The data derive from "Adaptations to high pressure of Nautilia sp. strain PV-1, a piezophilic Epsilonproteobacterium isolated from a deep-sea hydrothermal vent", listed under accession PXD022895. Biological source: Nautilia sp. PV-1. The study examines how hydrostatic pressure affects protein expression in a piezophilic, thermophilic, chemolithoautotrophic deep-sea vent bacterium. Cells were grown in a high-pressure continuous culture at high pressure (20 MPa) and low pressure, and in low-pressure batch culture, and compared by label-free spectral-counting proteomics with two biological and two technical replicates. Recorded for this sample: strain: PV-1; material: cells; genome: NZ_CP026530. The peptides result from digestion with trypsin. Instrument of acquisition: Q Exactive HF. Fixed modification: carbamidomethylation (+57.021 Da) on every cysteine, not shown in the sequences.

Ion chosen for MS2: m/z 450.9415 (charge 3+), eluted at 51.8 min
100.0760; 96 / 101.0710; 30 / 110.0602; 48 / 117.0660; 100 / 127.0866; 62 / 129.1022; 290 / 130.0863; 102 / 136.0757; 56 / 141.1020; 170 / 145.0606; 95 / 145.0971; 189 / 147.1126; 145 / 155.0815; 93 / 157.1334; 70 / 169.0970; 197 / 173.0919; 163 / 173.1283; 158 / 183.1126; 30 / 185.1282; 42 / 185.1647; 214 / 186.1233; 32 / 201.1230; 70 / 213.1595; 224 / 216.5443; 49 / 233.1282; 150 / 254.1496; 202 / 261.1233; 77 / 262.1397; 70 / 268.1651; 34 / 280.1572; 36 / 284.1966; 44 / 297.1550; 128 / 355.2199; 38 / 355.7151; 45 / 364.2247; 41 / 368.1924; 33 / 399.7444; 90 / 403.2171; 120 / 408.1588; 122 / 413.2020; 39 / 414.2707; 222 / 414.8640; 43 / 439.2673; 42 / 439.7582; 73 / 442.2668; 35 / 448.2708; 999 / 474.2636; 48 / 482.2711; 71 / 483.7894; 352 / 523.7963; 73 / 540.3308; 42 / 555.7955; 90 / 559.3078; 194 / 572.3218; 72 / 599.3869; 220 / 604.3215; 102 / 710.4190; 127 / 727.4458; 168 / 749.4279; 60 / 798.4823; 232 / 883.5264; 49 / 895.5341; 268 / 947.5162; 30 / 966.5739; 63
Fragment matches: 101.0710 [Q immonium]; 129.1022 [y1-H2O]; 130.0863 [y1-NH3]; 141.1020 [internal AP-CO]; 145.0971 [a2]; 147.1126 [y1]; 155.0815 [b2-H2O]; 157.1334 [internal LA-CO]; 169.0970 [internal AP]; 173.0919 [b2]; 173.1283 [internal TV-CO]; 183.1126 [internal TV-H2O]; 185.1282 [internal LA]; 185.1647 [internal VL-CO]; 186.1233 [internal GK]; 201.1230 [internal TV]; 213.1595 [internal VL]; 254.1496 [b3-H2O]; 268.1651 [internal PGI]; 284.1966 [internal VLA]; 297.1550 [internal PAQ]; 355.7151 [y7-NH3²⁺]; 364.2247 [y7²⁺]; 368.1924 [internal APAQ]; 399.7444 [y8²⁺]; 414.2707 [y4]; 439.7582 [y9-NH3²⁺]; 448.2708 [y9²⁺]; 482.2711 [internal PAQGK]; 483.7894 [y10²⁺]; 540.3308 [y11²⁺]; 599.3869 [y6]; 710.4190 [y7-NH3]; 727.4458 [y7]; 798.4823 [y8]; 895.5341 [y9]; 966.5739 [y10]
Interpretation: ATVLAPAQGKPGIK, 0.99
Modifications: none | Calculated monoisotopic mass: 1349.8031 Da | Mass error: -0.3 ppm | Matched intensity: 74% | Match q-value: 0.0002 | Observed mass: 1349.803 Da